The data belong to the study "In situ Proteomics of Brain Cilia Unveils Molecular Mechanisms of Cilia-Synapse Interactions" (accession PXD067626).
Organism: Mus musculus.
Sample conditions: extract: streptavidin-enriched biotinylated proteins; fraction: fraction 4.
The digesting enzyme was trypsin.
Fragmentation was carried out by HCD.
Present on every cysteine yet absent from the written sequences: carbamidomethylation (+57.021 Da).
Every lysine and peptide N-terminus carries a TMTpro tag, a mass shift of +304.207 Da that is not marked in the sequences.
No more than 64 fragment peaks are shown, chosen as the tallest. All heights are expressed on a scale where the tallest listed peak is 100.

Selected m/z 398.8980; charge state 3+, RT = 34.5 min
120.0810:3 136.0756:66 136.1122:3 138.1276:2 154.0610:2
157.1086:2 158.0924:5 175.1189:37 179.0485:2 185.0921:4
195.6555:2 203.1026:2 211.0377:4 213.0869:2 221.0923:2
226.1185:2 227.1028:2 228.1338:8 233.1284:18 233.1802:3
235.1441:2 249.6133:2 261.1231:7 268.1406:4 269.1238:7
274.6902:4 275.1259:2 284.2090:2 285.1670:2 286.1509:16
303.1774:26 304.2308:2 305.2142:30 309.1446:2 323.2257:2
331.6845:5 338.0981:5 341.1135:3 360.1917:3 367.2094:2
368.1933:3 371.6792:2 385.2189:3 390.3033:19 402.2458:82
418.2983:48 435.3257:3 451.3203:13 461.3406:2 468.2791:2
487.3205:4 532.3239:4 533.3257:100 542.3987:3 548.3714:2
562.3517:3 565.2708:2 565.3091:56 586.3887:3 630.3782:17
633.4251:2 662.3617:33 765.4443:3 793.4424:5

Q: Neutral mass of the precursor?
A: 1193.672 Da; that is (m/z − 1.00728) times 3.

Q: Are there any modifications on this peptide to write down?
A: No, none.

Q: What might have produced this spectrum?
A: LDPYVQR (99%)

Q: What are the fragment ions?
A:
| m/z | ion |
|---|---|
| 136.0756 | Imm-Y |
| 157.1086 | y1-H2O |
| 158.0924 | y1-NH3 |
| 175.1189 | y1 |
| 185.0921 | DP-CO internal |
| 213.0869 | DP internal |
| 228.1338 | VQ internal |
| 233.1284 | PY-CO internal |
| 261.1231 | PY internal |
| 285.1670 | y2-H2O |
| 286.1509 | y2-NH3 |
| 303.1774 | y2 |
| 305.2142 | tag ion |
| 331.6845 | y5^2 |
| 360.1917 | PYV internal |
| 385.2189 | y3-NH3 |
| 390.3033 | a1 |
| 402.2458 | y3 |
| 418.2983 | b1 |
| 533.3257 | b2 |
| 565.3091 | y4 |
| 630.3782 | b3 |
| 662.3617 | y5 |
| 765.4443 | a4 |
| 793.4424 | b4 |

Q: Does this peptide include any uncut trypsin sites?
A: None present.

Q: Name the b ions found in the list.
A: b1, b2, b3 and b4.

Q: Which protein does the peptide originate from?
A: Cytoplasmic dynein 1 heavy chain 1 (Dync1h1, Q9JHU4), residues 827 to 833.